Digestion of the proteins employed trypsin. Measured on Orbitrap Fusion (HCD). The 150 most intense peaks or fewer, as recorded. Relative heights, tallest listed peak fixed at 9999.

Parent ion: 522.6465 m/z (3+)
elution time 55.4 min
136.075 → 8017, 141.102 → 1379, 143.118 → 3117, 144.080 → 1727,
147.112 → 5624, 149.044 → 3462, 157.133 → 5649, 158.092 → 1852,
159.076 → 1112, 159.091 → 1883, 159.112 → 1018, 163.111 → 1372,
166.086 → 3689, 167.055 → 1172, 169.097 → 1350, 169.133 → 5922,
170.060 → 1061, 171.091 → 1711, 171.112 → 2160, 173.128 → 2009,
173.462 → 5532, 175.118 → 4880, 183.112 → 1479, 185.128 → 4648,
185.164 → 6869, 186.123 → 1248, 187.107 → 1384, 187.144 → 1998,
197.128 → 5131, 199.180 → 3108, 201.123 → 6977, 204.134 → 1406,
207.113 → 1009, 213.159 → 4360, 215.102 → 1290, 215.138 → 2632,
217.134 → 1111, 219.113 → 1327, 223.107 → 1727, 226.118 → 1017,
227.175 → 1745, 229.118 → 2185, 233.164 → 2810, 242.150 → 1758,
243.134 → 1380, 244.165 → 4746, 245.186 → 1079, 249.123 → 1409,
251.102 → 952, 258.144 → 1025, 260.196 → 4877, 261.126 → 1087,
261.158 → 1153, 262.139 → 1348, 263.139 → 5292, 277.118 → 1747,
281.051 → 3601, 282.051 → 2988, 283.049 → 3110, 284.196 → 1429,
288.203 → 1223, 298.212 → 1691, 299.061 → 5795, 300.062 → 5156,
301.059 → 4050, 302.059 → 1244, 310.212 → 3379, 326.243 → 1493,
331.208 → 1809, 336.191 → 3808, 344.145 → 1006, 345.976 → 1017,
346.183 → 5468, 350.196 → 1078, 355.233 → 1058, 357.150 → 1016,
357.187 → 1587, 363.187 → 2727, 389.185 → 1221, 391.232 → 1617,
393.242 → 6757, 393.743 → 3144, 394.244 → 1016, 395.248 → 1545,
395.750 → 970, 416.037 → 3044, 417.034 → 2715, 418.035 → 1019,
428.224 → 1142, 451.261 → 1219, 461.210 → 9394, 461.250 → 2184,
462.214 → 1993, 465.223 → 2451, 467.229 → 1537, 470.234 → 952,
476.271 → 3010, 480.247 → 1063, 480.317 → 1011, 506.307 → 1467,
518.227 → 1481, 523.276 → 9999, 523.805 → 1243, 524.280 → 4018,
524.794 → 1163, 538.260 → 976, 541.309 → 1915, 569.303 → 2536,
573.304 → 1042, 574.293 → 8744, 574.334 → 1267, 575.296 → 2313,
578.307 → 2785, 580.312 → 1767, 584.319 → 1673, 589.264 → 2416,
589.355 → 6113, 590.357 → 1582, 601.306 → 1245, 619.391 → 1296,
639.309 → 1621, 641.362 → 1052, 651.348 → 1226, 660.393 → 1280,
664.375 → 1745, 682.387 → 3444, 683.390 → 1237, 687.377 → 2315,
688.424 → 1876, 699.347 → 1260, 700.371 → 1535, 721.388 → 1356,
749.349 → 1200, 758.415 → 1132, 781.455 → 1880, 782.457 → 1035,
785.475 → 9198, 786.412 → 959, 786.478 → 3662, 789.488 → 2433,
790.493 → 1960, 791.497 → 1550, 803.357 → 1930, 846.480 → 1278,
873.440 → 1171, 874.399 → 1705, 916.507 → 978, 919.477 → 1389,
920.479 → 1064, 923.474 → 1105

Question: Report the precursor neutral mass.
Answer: The neutral mass is 1564.918 Da, from (m/z − 1.00728) × 3.

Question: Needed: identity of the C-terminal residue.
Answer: Lysine, i.e. K.

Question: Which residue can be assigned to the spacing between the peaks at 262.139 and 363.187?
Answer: gap=101.048; residue=threonine (T); residue mass=101.048

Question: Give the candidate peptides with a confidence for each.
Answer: LVIAGGGGGVPVIITDK
How sure: almost certain

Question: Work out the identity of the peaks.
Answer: 147.11 (y1) | 262.14 (y2) | 363.19 (y3) | 476.27 (y4) | 589.36 (y5) | 688.42 (y6) | 785.48 (y7) | 393.24 (y7^2) | 213.16 (b2) | 326.24 (b3) | 682.39 (b9) | 781.46 (b10) | 664.38 (b9-H2O) | 185.16 (a2) | 393.74 (y7^2 M+1) | 394.24 (y7^2 M+2) | 590.36 (y5 M+1) | 683.39 (b9 M+1) | 782.46 (b10 M+1) | 786.48 (y7 M+1)